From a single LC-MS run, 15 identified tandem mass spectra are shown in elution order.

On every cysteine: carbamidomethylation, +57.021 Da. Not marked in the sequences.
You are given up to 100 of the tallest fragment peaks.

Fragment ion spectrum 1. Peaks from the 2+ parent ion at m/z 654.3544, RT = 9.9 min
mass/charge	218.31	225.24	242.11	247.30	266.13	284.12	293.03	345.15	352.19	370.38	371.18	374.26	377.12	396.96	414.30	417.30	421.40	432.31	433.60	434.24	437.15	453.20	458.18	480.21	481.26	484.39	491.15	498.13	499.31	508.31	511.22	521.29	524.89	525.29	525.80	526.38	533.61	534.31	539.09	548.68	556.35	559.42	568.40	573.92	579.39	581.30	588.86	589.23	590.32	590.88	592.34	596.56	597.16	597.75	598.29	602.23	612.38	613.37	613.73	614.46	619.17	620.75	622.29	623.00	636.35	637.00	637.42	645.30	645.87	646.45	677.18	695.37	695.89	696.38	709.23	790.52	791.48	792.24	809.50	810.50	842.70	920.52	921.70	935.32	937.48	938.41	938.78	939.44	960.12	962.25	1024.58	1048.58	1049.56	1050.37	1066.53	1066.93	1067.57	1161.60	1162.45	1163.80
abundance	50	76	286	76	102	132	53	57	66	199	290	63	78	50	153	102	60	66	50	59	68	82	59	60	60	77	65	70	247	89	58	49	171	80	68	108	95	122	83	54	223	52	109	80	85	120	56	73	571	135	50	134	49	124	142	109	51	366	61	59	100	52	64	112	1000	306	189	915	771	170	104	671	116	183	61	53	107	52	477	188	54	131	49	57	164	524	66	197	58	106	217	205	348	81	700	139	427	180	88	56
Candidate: IKQENPNLSHK
Estimated confidence: 99%
Interpreted peaks: 225.24 b2-NH3+; 242.11 b2+; 266.13 y2-H2O+; 284.12 y2+; 352.19 b3-H2O+; 370.38 b3+; 371.18 y3+; 484.39 y4+; 499.31 b4+; 581.30 y5-NH3+ or b10++; 598.29 y5+; 613.37 b5+; 645.30 p-H2O++; 695.37 y6+; 809.50 y7+; 810.50 y7+ M+1; 920.52 b8-NH3+; 921.70 b8-NH3+ M+1; 937.48 b8+; 938.41 y8+; 1024.58 b9+; 1066.53 y9+; 1161.60 b10+; 1162.45 b10+ M+1

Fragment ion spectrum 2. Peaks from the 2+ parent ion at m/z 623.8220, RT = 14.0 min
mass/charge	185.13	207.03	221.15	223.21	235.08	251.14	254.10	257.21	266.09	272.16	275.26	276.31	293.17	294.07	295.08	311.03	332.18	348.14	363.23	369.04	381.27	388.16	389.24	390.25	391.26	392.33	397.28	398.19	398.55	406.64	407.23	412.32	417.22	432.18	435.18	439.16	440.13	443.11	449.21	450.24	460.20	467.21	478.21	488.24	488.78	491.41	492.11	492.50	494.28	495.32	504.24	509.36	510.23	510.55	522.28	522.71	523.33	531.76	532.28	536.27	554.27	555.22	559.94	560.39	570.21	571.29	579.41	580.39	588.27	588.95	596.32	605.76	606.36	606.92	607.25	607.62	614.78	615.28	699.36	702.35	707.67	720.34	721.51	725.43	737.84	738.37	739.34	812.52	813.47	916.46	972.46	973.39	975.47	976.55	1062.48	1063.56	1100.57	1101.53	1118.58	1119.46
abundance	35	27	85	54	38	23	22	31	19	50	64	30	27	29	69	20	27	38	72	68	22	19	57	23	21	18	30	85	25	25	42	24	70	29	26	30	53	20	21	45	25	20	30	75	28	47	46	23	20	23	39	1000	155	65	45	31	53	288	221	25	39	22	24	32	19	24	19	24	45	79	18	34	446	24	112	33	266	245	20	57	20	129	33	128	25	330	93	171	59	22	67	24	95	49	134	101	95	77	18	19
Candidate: ALSYSTDPHKK
Estimated confidence: 99%
Interpreted peaks: 185.13 b2+; 254.10 b3-H2O+; 257.21 y2-H2O+; 272.16 b3+; 275.26 y2+; 407.23 a4+; 412.32 y3+; 417.22 b4-H2O+; 435.18 b4+; 494.28 a5+; 504.24 b5-H2O+; 509.36 y4+; 510.23 y4+ M+1; 522.28 b5+; 531.76 y9++; 606.36 y5-H2O+ or b6-NH3+; 614.78 p-H2O++; 720.34 b7-H2O+; 721.51 b7-H2O+ M+1; 725.43 y6+; 738.37 b7+; 739.34 b7+ M+1; 812.52 y7+; 813.47 y7+ M+1; 972.46 b9+; 973.39 b9+ M+1; 975.47 y8+; 976.55 y8+ M+1; 1062.48 y9+; 1063.56 y9+ M+1; 1100.57 b10+; 1101.53 b10+ M+1

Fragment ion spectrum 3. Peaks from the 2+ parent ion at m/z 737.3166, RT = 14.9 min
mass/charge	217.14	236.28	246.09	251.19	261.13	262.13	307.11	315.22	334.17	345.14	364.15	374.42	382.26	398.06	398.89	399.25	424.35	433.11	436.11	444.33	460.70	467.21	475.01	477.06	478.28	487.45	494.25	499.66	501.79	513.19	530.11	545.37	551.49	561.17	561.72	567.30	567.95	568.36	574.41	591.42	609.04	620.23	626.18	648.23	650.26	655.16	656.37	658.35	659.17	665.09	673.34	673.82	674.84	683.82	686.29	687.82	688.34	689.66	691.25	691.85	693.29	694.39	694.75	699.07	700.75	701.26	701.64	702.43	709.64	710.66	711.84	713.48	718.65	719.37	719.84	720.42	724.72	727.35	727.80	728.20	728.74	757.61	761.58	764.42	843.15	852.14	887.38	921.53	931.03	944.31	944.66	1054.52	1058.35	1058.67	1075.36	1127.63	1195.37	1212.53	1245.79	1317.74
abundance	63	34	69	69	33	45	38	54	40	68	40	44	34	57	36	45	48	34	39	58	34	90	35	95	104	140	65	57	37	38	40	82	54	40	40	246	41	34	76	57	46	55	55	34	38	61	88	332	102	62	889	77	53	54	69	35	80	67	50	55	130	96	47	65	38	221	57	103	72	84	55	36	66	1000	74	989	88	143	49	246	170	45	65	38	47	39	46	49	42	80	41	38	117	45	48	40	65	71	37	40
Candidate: ASSGINGCCPAHSR
Estimated confidence: 99%
Interpreted peaks: 246.09 b3+; 262.13 y2+; 513.19 b6-NH3+; 567.30 y5+; 658.35 y12++; 719.37 a8+; 727.35 y6+; 728.20 p-H2O++; 887.38 y7+; 944.31 y8+; 1058.35 y9+; 1075.36 b11+; 1195.37 b12-NH3+; 1212.53 b12+

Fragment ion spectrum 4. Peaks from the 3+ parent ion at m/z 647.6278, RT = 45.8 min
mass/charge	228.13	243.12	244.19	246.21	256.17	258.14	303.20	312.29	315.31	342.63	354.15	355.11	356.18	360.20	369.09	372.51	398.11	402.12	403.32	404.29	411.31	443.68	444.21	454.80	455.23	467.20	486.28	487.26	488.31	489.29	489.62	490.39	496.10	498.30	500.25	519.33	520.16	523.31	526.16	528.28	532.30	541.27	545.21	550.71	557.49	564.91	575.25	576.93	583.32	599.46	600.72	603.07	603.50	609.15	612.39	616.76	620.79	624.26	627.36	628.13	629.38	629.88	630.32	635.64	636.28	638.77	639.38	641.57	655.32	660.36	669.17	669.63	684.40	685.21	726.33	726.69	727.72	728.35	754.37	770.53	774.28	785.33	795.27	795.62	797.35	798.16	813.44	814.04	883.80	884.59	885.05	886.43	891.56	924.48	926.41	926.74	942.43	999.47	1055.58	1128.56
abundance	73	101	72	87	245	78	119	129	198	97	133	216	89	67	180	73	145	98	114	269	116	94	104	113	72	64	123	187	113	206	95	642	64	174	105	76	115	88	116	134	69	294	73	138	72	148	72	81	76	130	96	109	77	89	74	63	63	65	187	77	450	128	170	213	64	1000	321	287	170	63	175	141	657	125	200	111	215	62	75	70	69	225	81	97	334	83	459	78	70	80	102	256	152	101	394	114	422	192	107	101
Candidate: AGDKDPAACIEEGTDVHR
Estimated confidence: 99%
Interpreted peaks: 312.29 y2+; 411.31 y3+; 443.68 b9++; 487.26 b5+; 500.25 b10++; 519.33 y9-H2O++; 528.28 y9++; 564.91 b11++; 627.36 y5+; 629.38 b12++; 655.32 b7+; 684.40 y6+; 685.21 y6+ M+1; 726.33 b8+; 785.33 y14++; 813.44 y7+; 886.43 b9+; 924.48 y8-H2O+; 926.41 y17-H2O++; 942.43 y8+; 999.47 b10+; 1055.58 y9+; 1128.56 b11+

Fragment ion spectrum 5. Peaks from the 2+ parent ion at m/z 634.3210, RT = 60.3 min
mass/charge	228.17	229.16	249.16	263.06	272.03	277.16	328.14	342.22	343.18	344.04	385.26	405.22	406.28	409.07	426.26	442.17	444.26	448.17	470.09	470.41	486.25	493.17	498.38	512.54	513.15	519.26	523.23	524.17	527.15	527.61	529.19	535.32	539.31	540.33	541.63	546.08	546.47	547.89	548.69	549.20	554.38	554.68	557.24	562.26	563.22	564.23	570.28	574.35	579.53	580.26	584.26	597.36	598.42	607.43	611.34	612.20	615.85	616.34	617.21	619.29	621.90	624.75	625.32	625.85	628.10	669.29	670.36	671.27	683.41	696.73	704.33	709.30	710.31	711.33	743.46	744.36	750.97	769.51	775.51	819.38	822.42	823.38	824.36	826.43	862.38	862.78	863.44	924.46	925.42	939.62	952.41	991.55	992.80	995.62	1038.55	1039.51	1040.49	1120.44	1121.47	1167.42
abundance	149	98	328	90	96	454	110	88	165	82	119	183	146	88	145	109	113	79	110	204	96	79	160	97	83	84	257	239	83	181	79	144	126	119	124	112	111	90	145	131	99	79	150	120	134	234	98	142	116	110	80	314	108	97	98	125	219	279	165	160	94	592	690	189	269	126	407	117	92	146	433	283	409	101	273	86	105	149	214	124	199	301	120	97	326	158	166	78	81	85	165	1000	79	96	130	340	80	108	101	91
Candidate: YLESASLVEEK
Estimated confidence: 99%
Interpreted peaks: 249.16 a2+; 277.16 b2+; 405.22 y3+; 486.25 y4-H2O+; 493.17 b4+; 564.23 b5+; 625.32 p-H2O++; 704.33 y6+; 775.51 y7+; 862.38 y8+; 991.55 y9+

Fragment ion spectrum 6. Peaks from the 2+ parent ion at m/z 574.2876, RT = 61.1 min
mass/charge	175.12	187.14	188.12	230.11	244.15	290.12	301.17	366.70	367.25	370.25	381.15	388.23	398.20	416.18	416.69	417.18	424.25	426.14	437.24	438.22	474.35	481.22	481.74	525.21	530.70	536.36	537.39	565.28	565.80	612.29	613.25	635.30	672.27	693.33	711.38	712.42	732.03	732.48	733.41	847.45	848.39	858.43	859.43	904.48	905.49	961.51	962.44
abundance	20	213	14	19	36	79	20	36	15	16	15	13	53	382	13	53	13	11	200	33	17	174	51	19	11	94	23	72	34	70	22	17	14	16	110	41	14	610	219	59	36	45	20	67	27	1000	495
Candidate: SVGGDPVVFDR
Estimated confidence: 99%
Interpreted peaks: 175.12 y1+; 187.14 b2+; 244.15 b3+; 290.12 y2+; 301.17 b4+; 366.70 y6++; 398.20 b5-H2O+; 416.18 b5+; 437.24 y3+; 438.22 y3+ M+1; 481.22 y9++; 536.36 y4+; 537.39 y4+ M+1; 565.28 p-H2O++; 612.29 b7+; 613.25 b7+ M+1; 711.38 b8+; 712.42 b8+ M+1; 732.48 y6+; 733.41 y6+ M+1; 847.45 y7+; 848.39 y7+ M+1; 858.43 b9+; 859.43 b9+ M+1; 904.48 y8+; 905.49 y8+ M+1; 961.51 y9+; 962.44 y9+ M+1

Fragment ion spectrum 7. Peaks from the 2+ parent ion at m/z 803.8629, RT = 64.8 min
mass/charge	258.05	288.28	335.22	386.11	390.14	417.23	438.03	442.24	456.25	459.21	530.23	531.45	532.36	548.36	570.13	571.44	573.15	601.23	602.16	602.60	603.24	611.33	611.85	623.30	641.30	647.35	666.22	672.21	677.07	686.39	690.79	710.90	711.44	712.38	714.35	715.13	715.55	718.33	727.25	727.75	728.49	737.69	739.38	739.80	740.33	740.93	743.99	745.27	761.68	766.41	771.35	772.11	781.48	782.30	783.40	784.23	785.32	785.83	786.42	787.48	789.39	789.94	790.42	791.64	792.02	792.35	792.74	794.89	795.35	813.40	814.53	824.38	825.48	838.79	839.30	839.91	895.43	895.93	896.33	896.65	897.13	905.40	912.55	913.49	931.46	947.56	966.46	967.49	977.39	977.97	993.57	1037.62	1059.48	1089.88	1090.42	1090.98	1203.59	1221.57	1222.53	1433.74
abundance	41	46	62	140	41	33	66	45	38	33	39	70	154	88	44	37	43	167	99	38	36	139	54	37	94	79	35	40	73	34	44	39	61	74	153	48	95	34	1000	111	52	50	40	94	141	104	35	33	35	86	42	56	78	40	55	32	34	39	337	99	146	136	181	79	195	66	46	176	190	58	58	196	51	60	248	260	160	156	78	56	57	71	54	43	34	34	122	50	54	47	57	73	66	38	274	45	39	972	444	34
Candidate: ADAQPSAAAFENVCR
Estimated confidence: 99%
Interpreted peaks: 258.05 b3+; 335.22 y2+; 386.11 b4+; 417.23 y3-NH3+; 530.23 y4-H2O+; 548.36 y4+; 611.33 y11++; 623.30 b7-H2O+; 641.30 b7+; 712.38 b8+; 766.41 b9-NH3+; 783.40 b9+; 784.23 b9+ M+1; 794.89 p-H2O++; 824.38 y6+; 825.48 y6+ M+1; 895.43 y7+; 966.46 y8+; 967.49 y8+ M+1; 1059.48 b11+; 1203.59 y11-H2O+; 1221.57 y11+; 1222.53 y11+ M+1

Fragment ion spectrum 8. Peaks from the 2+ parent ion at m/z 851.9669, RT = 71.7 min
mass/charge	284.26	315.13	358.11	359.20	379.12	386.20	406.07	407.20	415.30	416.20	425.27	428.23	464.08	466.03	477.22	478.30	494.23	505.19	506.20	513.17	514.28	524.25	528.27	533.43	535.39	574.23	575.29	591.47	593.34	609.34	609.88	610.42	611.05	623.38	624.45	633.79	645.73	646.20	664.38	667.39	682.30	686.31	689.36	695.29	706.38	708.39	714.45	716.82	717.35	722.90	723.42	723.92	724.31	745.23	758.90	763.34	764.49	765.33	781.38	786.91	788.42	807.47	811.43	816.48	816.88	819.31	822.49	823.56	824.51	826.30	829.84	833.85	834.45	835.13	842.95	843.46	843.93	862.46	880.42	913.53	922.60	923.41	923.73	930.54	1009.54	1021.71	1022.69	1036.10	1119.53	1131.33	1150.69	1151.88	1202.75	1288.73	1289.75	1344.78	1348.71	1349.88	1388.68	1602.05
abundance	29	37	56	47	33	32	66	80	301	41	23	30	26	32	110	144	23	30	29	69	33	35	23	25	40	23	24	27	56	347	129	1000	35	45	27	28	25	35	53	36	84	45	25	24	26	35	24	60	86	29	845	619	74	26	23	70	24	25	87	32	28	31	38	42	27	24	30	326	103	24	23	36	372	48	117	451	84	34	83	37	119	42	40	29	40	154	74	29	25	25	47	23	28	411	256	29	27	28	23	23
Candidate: EGAPPTEVVPAAVVAPAK
Estimated confidence: 99%
Interpreted peaks: 315.13 y3+; 386.20 y4+; 664.38 b7-H2O+; 682.30 b7+; 723.42 y15++; 763.34 b8-H2O+; 764.49 b8-H2O+ M+1; 781.38 b8+; 823.56 y9+; 824.51 y9+ M+1; 843.46 p-H2O++; 862.46 b9-H2O+; 880.42 b9+; 922.60 y10+; 923.41 y10+ M+1; 1021.71 y11+; 1022.69 y11+ M+1; 1119.53 b12+; 1150.69 y12+; 1151.88 y12+ M+1; 1348.71 y14+; 1388.68 b15+

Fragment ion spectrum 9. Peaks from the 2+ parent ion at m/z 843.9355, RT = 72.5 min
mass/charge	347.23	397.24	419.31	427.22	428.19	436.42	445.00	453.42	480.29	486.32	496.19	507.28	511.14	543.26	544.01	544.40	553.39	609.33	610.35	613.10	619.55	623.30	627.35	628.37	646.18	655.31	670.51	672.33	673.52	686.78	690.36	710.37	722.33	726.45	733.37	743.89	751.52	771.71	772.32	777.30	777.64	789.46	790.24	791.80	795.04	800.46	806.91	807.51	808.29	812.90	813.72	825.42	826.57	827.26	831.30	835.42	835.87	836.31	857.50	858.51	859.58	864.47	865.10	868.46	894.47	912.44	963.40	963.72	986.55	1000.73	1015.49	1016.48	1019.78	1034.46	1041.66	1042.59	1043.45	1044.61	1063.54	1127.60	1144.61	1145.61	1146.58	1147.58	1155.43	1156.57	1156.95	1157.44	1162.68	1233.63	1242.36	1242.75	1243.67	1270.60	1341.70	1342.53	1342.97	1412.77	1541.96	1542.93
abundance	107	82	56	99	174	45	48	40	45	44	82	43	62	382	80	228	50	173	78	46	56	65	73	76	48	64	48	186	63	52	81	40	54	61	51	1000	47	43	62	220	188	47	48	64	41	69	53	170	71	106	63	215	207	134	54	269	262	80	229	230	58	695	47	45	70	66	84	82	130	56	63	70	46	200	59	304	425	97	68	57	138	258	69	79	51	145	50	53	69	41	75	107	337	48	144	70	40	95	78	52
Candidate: LMTVSLGQGQEPVAEK
Estimated confidence: 99%
Interpreted peaks: 347.23 y3+; 427.22 b4-H2O+; 428.19 y4-H2O+ or b4-NH3+; 543.26 y5+; 627.35 b6-H2O+; 655.31 y6-NH3+; 672.33 y6+; 673.52 y6+ M+1; 800.46 y7+; 857.50 y8+; 1015.49 b10+; 1042.59 y10+; 1127.60 b11-NH3+; 1144.61 b11+; 1242.75 y12+; 1341.70 y13+; 1342.53 y13+ M+1

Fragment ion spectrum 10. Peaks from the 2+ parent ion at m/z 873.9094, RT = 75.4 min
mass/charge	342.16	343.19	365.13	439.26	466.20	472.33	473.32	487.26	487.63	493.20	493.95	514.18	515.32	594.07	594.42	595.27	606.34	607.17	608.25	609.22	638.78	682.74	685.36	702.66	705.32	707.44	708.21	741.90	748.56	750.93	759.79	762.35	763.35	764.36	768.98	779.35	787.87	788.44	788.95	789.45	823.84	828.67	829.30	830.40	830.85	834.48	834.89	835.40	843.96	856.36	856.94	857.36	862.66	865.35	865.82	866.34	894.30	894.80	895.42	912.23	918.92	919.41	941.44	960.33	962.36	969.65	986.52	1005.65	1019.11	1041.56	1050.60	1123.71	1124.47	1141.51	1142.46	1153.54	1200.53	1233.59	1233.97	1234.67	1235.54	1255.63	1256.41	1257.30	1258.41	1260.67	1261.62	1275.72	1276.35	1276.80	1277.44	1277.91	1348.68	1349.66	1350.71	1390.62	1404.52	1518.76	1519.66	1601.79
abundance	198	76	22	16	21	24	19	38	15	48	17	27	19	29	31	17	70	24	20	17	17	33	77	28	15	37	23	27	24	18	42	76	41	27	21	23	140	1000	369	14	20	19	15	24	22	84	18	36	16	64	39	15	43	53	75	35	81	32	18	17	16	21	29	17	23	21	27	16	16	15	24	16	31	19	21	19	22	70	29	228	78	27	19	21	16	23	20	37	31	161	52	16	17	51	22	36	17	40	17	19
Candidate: TAPEDPSQDVLTQMSK
Estimated confidence: 99%
Interpreted peaks: 365.13 y3+; 493.20 y4+; 514.18 b5+; 594.42 y5+; 707.44 y6+; 787.87 y14++; 941.44 b9+; 1233.59 y11+

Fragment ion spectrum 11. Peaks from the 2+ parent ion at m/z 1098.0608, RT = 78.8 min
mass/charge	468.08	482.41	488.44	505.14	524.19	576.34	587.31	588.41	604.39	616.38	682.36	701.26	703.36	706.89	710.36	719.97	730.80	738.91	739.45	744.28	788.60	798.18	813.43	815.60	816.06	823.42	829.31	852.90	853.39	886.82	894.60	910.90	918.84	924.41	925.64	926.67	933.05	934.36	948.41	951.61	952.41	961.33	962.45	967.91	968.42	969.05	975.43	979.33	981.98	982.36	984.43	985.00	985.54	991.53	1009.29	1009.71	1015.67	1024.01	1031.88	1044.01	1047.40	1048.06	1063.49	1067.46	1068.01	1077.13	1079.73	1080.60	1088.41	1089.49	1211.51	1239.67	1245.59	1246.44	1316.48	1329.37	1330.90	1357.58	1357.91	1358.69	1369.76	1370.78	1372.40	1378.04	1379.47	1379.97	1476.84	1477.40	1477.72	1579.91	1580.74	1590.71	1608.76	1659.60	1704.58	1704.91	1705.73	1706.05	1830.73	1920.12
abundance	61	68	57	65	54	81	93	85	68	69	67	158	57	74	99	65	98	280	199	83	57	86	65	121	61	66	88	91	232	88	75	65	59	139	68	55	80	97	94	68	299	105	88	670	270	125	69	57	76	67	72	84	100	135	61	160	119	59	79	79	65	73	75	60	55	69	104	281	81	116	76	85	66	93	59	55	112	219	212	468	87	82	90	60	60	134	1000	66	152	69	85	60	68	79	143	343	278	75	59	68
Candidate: LLTYPMPPASDGHAQQVLTR
Estimated confidence: 99%
Interpreted peaks: 488.44 y4+; 616.38 y5+; 701.26 b6-H2O+; 738.91 y14++; 744.28 y6+; 788.60 a7+; 815.60 y7+; 853.39 y16++; 952.41 y8+; 984.43 b9+; 985.00 y18++; 991.53 y9-H2O+; 1009.71 y9+; 1379.97 y13+; 1476.84 y14+; 1579.91 b15+; 1580.74 b15+ M+1; 1704.91 y16+; 1705.73 y16+ M+1; 1920.12 b18+

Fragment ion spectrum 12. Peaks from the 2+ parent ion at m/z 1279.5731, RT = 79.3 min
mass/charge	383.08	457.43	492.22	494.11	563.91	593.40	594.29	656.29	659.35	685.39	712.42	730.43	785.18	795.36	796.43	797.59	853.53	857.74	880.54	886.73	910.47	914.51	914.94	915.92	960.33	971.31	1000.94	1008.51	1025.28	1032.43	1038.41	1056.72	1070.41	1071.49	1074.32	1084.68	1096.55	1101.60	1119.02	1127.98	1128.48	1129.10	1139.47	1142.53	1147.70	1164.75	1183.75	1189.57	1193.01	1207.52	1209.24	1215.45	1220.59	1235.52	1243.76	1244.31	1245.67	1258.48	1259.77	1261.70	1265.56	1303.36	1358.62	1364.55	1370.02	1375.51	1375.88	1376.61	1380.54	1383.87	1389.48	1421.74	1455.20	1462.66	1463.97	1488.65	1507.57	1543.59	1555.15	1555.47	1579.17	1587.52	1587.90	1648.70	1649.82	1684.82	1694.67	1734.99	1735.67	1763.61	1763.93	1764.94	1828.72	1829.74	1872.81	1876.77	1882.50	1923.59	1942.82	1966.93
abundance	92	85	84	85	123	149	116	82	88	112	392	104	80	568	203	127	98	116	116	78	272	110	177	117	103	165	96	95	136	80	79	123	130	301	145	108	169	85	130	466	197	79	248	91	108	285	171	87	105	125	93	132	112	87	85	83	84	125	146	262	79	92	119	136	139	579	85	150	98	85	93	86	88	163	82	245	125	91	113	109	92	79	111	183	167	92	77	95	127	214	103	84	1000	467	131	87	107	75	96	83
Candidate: SSEPSELPSGVIVHNDDMATGMER
Estimated confidence: 99%
Interpreted peaks: 383.08 b4-H2O+; 492.22 y4+; 593.40 y5+; 712.42 b7-H2O+; 730.43 b7+; 795.36 y7+; 796.43 y7+ M+1; 910.47 y8+; 914.51 b9+; 914.94 y17++; 971.31 b10+; 1025.28 y9+; 1070.41 b11+; 1127.98 y21++ or b22++; 1139.47 y10+; 1258.48 y11-H2O+; 1265.56 b13-NH3+; 1375.51 y12+; 1488.65 y13+; 1587.90 y14+; 1648.70 b16+; 1649.82 b16+ M+1; 1763.61 b17+; 1828.72 y17+; 1829.74 y17+ M+1; 1876.77 b18-H2O+

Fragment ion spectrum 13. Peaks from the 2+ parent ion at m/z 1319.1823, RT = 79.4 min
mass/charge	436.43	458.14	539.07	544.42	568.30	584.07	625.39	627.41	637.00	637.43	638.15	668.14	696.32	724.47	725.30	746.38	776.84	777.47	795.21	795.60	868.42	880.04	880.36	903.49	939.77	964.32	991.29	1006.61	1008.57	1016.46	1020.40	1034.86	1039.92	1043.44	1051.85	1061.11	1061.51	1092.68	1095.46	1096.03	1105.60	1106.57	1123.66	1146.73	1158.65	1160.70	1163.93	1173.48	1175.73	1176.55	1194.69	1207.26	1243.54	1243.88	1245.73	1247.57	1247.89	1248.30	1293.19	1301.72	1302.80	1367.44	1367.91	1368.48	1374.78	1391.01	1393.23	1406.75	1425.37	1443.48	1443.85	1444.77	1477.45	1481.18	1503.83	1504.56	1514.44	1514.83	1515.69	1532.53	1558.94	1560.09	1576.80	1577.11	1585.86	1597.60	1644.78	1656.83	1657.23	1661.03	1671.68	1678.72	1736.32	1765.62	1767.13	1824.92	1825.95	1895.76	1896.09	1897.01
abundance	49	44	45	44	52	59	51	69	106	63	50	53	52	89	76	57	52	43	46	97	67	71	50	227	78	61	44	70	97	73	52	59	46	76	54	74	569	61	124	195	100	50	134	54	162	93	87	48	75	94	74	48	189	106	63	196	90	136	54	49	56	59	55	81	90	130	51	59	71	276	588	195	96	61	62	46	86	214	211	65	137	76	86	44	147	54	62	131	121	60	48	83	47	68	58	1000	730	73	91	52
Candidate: GVVASVAASAPAAAAPVSVGTPTTEEQAK
Estimated confidence: 90%
Interpreted peaks: 627.41 a8+; 637.43 b8-H2O+; 724.47 b9-H2O+; 795.60 b10-H2O+; 903.49 y8+; 1061.51 y10+; 1105.60 b14-H2O+; 1106.57 b14-H2O+ M+1; 1123.66 b14+; 1160.70 y11+; 1176.55 b15-H2O+; 1194.69 b15+; 1247.57 y12+; 1391.01 b17+; 1443.85 y14+; 1444.77 y14+ M+1; 1514.83 y15+; 1515.69 y15+ M+1; 1558.94 b19-H2O+; 1560.09 b19-H2O+ M+1; 1576.80 b19+; 1585.86 y16+; 1656.83 y17+; 1824.92 y19+; 1825.95 y19+ M+1; 1896.09 y20+; 1897.01 y20+ M+1

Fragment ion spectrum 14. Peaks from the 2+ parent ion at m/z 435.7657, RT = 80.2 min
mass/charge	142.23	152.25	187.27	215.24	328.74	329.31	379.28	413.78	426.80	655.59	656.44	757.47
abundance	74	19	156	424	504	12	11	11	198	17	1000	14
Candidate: ITPADLLK
Estimated confidence: 90%
Interpreted peaks: 187.27 a2+; 215.24 b2+; 328.74 y6++; 426.80 p-H2O++; 656.44 y6+

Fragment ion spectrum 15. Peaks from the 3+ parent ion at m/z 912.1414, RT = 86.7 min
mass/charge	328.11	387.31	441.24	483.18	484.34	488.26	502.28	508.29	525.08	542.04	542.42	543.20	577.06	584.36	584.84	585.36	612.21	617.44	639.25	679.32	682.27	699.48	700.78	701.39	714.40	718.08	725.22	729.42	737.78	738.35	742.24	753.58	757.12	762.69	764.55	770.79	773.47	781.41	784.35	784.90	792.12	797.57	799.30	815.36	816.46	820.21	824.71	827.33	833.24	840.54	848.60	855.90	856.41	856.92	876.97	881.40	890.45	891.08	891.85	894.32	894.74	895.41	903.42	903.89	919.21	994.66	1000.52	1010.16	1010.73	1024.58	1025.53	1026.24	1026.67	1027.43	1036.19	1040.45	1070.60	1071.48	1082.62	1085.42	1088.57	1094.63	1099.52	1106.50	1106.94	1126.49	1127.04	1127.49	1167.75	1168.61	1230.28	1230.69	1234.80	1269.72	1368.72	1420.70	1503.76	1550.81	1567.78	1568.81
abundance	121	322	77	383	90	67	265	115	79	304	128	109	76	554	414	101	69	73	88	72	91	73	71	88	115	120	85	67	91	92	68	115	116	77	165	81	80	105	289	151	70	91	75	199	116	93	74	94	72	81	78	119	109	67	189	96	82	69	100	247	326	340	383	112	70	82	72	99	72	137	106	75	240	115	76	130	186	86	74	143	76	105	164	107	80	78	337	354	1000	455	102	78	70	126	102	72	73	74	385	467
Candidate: KAALVPGNCLPLEGM(+15.99)PPGTVINNVEK
Estimated confidence: 90%
Interpreted peaks: 483.18 b5+; 484.34 b5+ M+1; 584.36 y11++; 682.27 b13++; 784.35 b15++; 815.36 y7+; 816.46 y7+ M+1; 833.24 b16++; 855.90 y16++; 881.40 b17++; 1010.16 b20++; 1024.58 b10+; 1025.53 b10+ M+1; 1070.60 y10+; 1071.48 y10+ M+1; 1127.04 y21++; 1167.75 y11+; 1168.61 y11+ M+1; 1230.28 b24++; 1234.80 b12+; 1420.70 b14+; 1550.81 b15-NH3+; 1567.78 b15+; 1568.81 b15+ M+1

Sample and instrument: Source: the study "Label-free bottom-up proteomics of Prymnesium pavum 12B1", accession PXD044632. Species sampled: Prymnesium parvum. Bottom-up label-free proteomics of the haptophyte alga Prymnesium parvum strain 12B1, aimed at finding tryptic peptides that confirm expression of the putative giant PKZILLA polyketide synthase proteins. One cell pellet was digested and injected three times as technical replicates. Recorded for this sample: strain: 12B1; material: lyophilized cell pellet; extract: tryptic peptides (urea/SDS lysate). The sample was digested using trypsin. Peptides were fragmented with CID and the spectra were recorded on Orbitrap Fusion. Fragment tolerance: 0.5 m/z.